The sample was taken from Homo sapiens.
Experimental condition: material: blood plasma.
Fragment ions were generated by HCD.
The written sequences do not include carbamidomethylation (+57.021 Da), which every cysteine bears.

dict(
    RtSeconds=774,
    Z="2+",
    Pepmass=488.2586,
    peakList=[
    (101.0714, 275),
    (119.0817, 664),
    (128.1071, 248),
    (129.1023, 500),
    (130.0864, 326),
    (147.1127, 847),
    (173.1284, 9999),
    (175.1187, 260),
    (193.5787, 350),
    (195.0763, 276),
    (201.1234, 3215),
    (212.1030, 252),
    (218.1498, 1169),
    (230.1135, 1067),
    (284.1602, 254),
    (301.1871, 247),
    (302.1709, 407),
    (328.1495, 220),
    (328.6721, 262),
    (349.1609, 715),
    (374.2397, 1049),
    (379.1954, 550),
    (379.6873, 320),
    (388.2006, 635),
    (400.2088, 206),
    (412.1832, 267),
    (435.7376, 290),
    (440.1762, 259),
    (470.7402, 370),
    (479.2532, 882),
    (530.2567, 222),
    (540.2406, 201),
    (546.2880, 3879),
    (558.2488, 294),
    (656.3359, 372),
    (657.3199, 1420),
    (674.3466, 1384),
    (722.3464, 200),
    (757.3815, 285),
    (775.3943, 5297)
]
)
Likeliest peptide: SLTQGDGVAK
Estimated probability: 99%
Calculated monoisotopic mass: 974.5033 Da
Precursor error: -0.6 ppm
Share of listed intensity explained: 87%
From protein: Complement C3 (C3, P01024)
Residues: 399-408
Protein's organism: Homo sapiens
Neutral mass: 974.503 Da
Fragment ions:
imm. Q	101.0714
y1-18	129.1023
y1-17	130.0864
y1	147.1127
a2	173.1284
b2	201.1234
TQ-18 internal	212.1030
y2	218.1498
TQ internal	230.1135
b3-18	284.1602
b3	302.1709
y7-18^2	328.6721
y4	374.2397
y8-18^2	379.1954
y8-17^2	379.6873
y8^2	388.2006
y9-18^2	435.7376
precursor-18^2	479.2532
y6	546.2880
y7-18	656.3359
y7-17	657.3199
y7	674.3466
y8-18	757.3815
y8	775.3943